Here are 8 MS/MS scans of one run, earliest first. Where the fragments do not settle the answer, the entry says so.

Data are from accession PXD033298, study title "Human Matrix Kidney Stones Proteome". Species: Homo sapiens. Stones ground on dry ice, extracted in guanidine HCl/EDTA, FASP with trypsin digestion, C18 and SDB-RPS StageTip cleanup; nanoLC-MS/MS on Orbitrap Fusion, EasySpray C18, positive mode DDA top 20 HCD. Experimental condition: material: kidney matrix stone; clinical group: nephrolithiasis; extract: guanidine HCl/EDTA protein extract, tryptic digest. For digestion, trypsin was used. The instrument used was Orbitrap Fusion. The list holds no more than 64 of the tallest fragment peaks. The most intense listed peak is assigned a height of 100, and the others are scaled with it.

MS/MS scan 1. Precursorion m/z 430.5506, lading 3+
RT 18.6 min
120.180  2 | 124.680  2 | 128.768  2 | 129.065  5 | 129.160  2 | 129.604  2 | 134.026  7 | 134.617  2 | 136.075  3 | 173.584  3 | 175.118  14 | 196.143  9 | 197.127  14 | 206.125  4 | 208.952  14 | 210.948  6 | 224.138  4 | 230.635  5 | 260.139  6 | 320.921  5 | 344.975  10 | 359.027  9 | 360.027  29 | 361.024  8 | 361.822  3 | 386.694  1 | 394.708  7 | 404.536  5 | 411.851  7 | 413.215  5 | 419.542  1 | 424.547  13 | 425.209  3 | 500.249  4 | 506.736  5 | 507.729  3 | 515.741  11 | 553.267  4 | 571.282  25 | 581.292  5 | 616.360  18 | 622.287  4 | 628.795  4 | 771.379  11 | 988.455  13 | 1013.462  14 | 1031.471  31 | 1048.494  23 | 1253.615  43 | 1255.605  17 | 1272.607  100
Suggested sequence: QIC[+58.0055]VGDRRER
Confidence in the match: strong
Measured neutral mass: 1288.630 Da
Assigned peaks:
120.180  2 ? | 124.680  2 ? | 128.768  2 ? | 129.065  5 ? | 129.160  2 ? | 129.604  2 ? | 134.026  7 ? | 134.617  2 ? | 136.075  3 ? | 173.584  3 ? | 175.118  14 y1 | 196.143  9 ? | 197.127  14 ? | 206.125  4 ? | 208.952  14 ? | 210.948  6 ? | 224.138  4 b2-H2O | 230.635  5 y3 2+ | 260.139  6 ? | 320.921  5 ? | 344.975  10 ? | 359.027  9 ? | 360.027  29 ? | 361.024  8 ? | 361.822  3 ? | 386.694  1 ? | 394.708  7 y6 2+ | 404.536  5 ? | 411.851  7 ? | 413.215  5 ? | 419.542  1 ? | 424.547  13 p-H2O 3+ | 425.209  3 ? | 500.249  4 ? | 506.736  5 ? | 507.729  3 ? | 515.741  11 y8-H2O 2+ | 553.267  4 ? | 571.282  25 ? | 581.292  5 y9 2+ | 616.360  18 y4 | 622.287  4 ? | 628.795  4 ? | 771.379  11 y6-NH3 | 988.455  13 ? | 1013.462  14 ? | 1031.471  31 y8-NH3 | 1048.494  23 y8 | 1253.615  43 ? | 1255.605  17 ? | 1272.607  100 ?

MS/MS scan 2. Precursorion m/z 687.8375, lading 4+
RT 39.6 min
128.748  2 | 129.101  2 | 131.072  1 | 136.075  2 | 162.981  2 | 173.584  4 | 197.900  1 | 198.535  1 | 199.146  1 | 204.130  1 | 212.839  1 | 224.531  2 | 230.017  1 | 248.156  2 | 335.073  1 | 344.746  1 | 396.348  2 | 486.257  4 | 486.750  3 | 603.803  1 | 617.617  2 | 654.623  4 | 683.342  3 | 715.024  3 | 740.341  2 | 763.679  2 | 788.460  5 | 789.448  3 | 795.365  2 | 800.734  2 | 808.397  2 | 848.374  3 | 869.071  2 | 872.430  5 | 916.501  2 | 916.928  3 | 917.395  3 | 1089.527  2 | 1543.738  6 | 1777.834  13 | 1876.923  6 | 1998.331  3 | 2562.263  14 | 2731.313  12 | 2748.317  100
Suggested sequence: ADYEKHKVYAC[+58.0055]EVTHQGLSSPVTK
Confidence in the match: strong
Measured neutral mass: 2747.321 Da
Assigned peaks:
128.748  2 ? | 129.101  2 y1-H2O | 131.072  1 ? | 136.075  2 Y immonium | 162.981  2 ? | 173.584  4 ? | 197.900  1 ? | 198.535  1 ? | 199.146  1 ? | 204.130  1 ? | 212.839  1 ? | 224.531  2 ? | 230.017  1 ? | 248.156  2 y2 | 335.073  1 ? | 344.746  1 ? | 396.348  2 ? | 486.257  4 b8 2+ | 486.750  3 ? | 603.803  1 ? | 617.617  2 ? | 654.623  4 ? | 683.342  3 p-H2O 4+ | 715.024  3 ? | 740.341  2 ? | 763.679  2 ? | 788.460  5 y8 | 789.448  3 ? | 795.365  2 ? | 800.734  2 ? | 808.397  2 ? | 848.374  3 b14 2+ | 869.071  2 ? | 872.430  5 b7 | 916.501  2 y9 | 916.928  3 b15 2+ | 917.395  3 ? | 1089.527  2 ? | 1543.738  6 y14 | 1777.834  13 y16 | 1876.923  6 y17 | 1998.331  3 ? | 2562.263  14 y22 | 2731.313  12 ? | 2748.317  100 p

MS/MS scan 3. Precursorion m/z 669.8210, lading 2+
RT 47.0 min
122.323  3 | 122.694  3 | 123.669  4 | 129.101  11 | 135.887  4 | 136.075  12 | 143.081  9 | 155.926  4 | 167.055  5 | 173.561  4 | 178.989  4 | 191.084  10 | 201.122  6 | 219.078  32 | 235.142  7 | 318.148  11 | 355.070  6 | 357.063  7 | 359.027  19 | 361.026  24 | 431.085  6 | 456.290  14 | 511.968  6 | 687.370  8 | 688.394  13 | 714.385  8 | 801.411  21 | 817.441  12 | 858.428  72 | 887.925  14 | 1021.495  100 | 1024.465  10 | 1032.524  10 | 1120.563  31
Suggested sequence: unknown
Measured neutral mass: 1337.627 Da

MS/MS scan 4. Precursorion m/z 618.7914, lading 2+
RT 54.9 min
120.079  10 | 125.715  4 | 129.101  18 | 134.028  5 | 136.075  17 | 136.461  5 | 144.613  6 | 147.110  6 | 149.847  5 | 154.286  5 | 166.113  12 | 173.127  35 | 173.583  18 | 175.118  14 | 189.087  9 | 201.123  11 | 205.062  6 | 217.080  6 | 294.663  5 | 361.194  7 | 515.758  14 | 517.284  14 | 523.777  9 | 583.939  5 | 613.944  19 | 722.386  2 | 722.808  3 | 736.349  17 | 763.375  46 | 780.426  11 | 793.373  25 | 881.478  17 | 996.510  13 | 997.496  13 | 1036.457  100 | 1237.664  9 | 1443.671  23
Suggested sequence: SLGGEGNFNWR
Confidence in the match: strong
Share of listed intensity explained: 40% | Measured neutral mass: 1235.568 Da
Assigned peaks:
120.079  10 F immonium | 125.715  4 ? | 129.101  18 ? | 134.028  5 ? | 136.075  17 ? | 136.461  5 ? | 144.613  6 ? | 147.110  6 ? | 149.847  5 ? | 154.286  5 ? | 166.113  12 ? | 173.127  35 a2 | 173.583  18 ? | 175.118  14 y1 | 189.087  9 ? | 201.123  11 b2 | 205.062  6 ? | 217.080  6 ? | 294.663  5 ? | 361.194  7 y2 | 515.758  14 ? | 517.284  14 ? | 523.777  9 ? | 583.939  5 ? | 613.944  19 ? | 722.386  2 ? | 722.808  3 ? | 736.349  17 y5 | 763.375  46 ? | 780.426  11 ? | 793.373  25 y6 | 881.478  17 ? | 996.510  13 ? | 997.496  13 ? | 1036.457  100 y9 | 1237.664  9 ? | 1443.671  23 ?

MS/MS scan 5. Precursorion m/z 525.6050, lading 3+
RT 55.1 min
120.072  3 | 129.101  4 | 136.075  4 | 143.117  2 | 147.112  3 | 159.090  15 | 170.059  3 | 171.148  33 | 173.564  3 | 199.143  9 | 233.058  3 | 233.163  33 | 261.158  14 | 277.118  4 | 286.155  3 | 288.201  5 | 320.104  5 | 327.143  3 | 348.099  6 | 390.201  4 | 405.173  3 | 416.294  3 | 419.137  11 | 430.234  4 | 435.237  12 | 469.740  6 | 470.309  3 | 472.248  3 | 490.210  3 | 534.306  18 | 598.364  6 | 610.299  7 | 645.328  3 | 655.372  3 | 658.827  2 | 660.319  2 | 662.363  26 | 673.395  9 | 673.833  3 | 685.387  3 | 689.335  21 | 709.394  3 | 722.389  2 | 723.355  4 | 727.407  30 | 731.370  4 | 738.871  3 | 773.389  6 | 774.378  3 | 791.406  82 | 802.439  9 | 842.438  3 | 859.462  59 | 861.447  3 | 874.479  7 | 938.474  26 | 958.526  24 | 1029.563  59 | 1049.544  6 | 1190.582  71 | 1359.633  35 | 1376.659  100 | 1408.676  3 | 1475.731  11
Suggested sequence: VVWC[+58.0055]AVGEQELRK
Confidence in the match: strong
Measured neutral mass: 1573.793 Da
Assigned peaks:
120.072  3 ? | 129.101  4 y1-H2O | 136.075  4 ? | 143.117  2 ? | 147.112  3 y1 | 159.090  15 W immonium | 170.059  3 ? | 171.148  33 a2 | 173.564  3 ? | 199.143  9 b2 | 233.058  3 int C[+58.0055]A | 233.163  33 ? | 261.158  14 ? | 277.118  4 ? | 286.155  3 int VW | 288.201  5 ? | 320.104  5 int WC[+58.0055]-CO | 327.143  3 ? | 348.099  6 int WC[+58.0055] | 390.201  4 ? | 405.173  3 ? | 416.294  3 y3 | 419.137  11 int WC[+58.0055]A | 430.234  4 y7 2+ | 435.237  12 ? | 469.740  6 ? | 470.309  3 ? | 472.248  3 ? | 490.210  3 ? | 534.306  18 ? | 598.364  6 ? | 610.299  7 ? | 645.328  3 ? | 655.372  3 ? | 658.827  2 ? | 660.319  2 ? | 662.363  26 ? | 673.395  9 y5 | 673.833  3 ? | 685.387  3 ? | 689.335  21 ? | 709.394  3 ? | 722.389  2 ? | 723.355  4 ? | 727.407  30 ? | 731.370  4 ? | 738.871  3 ? | 773.389  6 ? | 774.378  3 ? | 791.406  82 ? | 802.439  9 y6 | 842.438  3 y7-NH3 | 859.462  59 y7 | 861.447  3 ? | 874.479  7 ? | 938.474  26 ? | 958.526  24 y8 | 1029.563  59 y9 | 1049.544  6 ? | 1190.582  71 y10 | 1359.633  35 y11-NH3 | 1376.659  100 y11 | 1408.676  3 ? | 1475.731  11 y12

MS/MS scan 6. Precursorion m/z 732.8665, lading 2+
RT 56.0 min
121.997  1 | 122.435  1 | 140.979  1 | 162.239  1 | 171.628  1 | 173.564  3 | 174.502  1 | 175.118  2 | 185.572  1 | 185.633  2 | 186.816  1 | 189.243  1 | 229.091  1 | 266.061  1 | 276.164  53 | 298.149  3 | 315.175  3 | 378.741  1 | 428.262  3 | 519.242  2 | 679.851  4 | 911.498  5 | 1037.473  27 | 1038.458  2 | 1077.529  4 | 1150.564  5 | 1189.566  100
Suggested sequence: SARIPC[+58.0055]FLAGDTR
Confidence in the match: strong
Measured neutral mass: 1463.718 Da
Assigned peaks:
121.997  1 ? | 122.435  1 ? | 140.979  1 ? | 162.239  1 ? | 171.628  1 ? | 173.564  3 ? | 174.502  1 ? | 175.118  2 y1 | 185.572  1 ? | 185.633  2 ? | 186.816  1 ? | 189.243  1 ? | 229.091  1 ? | 266.061  1 ? | 276.164  53 y2 | 298.149  3 b3-NH3 | 315.175  3 b3 | 378.741  1 ? | 428.262  3 b4 | 519.242  2 y9 2+ | 679.851  4 ? | 911.498  5 ? | 1037.473  27 y9 | 1038.458  2 ? | 1077.529  4 ? | 1150.564  5 y10 | 1189.566  100 b11

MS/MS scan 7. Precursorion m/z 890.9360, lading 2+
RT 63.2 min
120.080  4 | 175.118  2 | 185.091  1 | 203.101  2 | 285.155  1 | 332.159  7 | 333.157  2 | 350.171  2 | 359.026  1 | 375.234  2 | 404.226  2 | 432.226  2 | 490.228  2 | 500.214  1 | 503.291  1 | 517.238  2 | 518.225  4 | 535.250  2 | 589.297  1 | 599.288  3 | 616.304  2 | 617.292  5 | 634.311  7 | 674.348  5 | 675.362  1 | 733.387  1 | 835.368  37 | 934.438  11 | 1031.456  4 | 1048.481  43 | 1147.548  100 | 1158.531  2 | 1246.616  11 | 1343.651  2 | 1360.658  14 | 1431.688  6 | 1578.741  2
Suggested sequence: TTFANVVNVC[+58.0055]GNQSIR
Confidence in the match: strong
Measured neutral mass: 1779.857 Da
Assigned peaks:
120.080  4 F immonium | 175.118  2 y1 | 185.091  1 b2-H2O | 203.101  2 b2 | 285.155  1 int ANV | 332.159  7 b3-H2O | 333.157  2 int FAN | 350.171  2 b3 | 359.026  1 ? | 375.234  2 y3 | 404.226  2 ? | 432.226  2 int FANV | 490.228  2 ? | 500.214  1 ? | 503.291  1 y4 | 517.238  2 b5-H2O | 518.225  4 b5-NH3 | 535.250  2 b5 | 589.297  1 ? | 599.288  3 ? | 616.304  2 b6-H2O | 617.292  5 b6-NH3 | 634.311  7 b6 | 674.348  5 y6 | 675.362  1 ? | 733.387  1 b7 | 835.368  37 y7 | 934.438  11 y8 | 1031.456  4 y9-NH3 | 1048.481  43 y9 | 1147.548  100 y10 | 1158.531  2 ? | 1246.616  11 y11 | 1343.651  2 y12-NH3 | 1360.658  14 y12 | 1431.688  6 y13 | 1578.741  2 y14

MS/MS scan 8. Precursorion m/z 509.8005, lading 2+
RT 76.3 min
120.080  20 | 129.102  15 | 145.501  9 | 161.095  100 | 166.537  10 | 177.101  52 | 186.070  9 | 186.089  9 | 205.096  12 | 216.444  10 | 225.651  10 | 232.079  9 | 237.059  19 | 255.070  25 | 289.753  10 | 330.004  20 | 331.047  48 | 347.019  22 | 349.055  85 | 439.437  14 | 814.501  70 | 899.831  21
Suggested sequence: no peptide assigned
Measured neutral mass: 1017.586 Da